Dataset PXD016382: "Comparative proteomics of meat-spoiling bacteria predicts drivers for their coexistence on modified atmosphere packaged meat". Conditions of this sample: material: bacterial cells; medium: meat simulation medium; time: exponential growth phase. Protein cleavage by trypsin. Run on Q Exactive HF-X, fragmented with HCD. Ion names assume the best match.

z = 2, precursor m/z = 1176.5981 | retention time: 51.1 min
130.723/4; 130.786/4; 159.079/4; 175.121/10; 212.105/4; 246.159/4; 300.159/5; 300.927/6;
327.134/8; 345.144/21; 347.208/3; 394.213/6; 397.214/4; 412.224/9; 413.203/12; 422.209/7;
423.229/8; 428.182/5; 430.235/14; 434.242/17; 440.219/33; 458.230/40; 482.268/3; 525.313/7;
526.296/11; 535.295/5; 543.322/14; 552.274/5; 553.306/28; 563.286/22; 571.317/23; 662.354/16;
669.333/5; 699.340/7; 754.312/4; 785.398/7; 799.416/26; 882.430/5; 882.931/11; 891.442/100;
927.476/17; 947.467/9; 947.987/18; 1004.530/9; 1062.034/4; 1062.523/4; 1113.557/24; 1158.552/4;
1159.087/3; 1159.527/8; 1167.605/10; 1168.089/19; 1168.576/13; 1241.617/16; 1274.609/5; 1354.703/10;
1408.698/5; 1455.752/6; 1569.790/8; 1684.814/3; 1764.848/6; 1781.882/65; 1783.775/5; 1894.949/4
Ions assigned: 175.121 = y1 +R, 246.159 = y2 +A, 347.208 = y3 +T, 434.242 = y4 +S, 563.286 = y5 +E, 662.354 = y6 +V, 799.416 = y7 +H, 927.476 = y8 +Q, 1113.557 = y9 +W, 1241.617 = y10 +Q, 1354.703 = y11 +L, 1455.752 = y12 +T, 1569.790 = y13 +N, 785.398 = y13^2, 1684.814 = y14 +D, 1781.882 = y15 +P, 891.442 = y15^2, 1894.949 = y16 +L, 947.987 = y16^2, 1004.530 = y17^2 +L, 1062.034 = y18^2 +D, 159.079 = b2 +GT, 345.144 = b4 +AD, 458.230 = b5 +L, 571.317 = b6 +L, 1764.848 = y15-NH3, 882.430 = y15-H2O^2, 882.931 = y15-NH3^2, 212.105 = b3-H2O, 327.134 = b4-H2O, 440.219 = b5-H2O, 553.306 = b6-H2O, 1408.698 = b13-NH3, 430.235 = a5, 543.322 = a6, 1168.089 = parent-NH3^2, 300.159 = internal ADL, 428.182 = internal PDNT, 669.333 = internal PDNTLQ
Rank 1: GTADLLPDNTLQWQHVESTAR [0.99]
Molecular formula: C101H158N30O35 | Error: +13.2 ppm | Intensity explained: 80% | Bonds covered: 19 of 20 | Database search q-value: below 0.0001 | Organism: Leuconostoc gasicomitatum